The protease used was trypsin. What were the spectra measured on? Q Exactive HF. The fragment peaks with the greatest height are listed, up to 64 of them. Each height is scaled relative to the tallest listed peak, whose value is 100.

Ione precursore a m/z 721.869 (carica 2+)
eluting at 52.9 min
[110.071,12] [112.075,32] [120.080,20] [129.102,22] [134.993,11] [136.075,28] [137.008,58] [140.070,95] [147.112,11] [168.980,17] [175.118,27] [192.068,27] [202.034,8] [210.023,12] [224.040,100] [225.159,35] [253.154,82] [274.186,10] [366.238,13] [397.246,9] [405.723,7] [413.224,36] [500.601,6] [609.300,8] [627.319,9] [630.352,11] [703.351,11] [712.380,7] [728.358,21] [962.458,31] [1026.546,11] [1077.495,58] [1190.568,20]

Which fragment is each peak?
| m/z | ion |
|---|---|
| 110.07 | immonium H |
| 112.08 | a1 |
| 120.08 | immonium F |
| 140.07 | b1 |
| 175.12 | y1 |
| 225.16 | a2 |
| 253.15 | b2 |
| 366.24 | b3 |
| 413.22 | y3 |
| 609.30 | y5-18 |
| 627.32 | y5 |
| 728.36 | y6 |
| 962.46 | y8 |
| 1077.50 | y9 |
| 1190.57 | y10 |

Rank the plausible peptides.
#1 (+42.01)-PLLDSFTVDHTR, probability 99%

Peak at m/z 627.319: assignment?
It is y5 at m/z 627.319: the last 5 residues (VDHTR), charge 1+.

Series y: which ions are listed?
y1, y3, y5, y6, y8, y9 and y10.

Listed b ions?
b1, b2 and b3.